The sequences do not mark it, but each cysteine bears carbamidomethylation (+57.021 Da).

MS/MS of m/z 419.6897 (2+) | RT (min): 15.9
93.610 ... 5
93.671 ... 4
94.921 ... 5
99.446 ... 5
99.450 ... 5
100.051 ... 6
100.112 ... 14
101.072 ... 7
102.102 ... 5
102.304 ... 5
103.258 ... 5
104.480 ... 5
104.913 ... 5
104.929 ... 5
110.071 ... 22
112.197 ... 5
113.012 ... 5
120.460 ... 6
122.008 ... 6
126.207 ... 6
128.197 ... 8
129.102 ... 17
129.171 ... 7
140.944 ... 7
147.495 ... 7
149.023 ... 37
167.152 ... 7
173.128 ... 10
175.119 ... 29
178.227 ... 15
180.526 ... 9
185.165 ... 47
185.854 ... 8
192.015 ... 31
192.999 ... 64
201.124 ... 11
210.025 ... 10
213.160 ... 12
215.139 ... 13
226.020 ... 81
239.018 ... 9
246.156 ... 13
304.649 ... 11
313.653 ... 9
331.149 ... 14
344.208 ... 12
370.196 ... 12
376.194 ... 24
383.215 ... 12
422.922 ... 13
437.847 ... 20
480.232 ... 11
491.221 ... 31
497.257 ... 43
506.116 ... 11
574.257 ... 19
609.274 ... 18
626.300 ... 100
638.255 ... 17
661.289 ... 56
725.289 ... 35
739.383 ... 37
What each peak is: {"175.119": "y1 +R", "376.194": "y3 +NS", "491.221": "y4 +D", "638.255": "y5 +M[Oxidation]", "725.289": "y6 +S", "201.124": "b2 +LS", "574.257": "y5-CH4SO", "661.289": "y6-CH4SO", "173.128": "a2"}
Peptide: LSM[Oxidation]DNSR
Match probability: 85%
Formula: C31H55N11O14S | Precursor error: -0.3 ppm | Share of listed intensity explained: 21% | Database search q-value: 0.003 | Order not fixed by the main ion series: N5-S6

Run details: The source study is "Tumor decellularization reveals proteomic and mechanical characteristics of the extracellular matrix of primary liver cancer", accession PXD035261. Biological source: Homo sapiens. Proteins were proteolysed with trypsin. Precursors were fragmented using HCD; instrument: Orbitrap Fusion Lumos.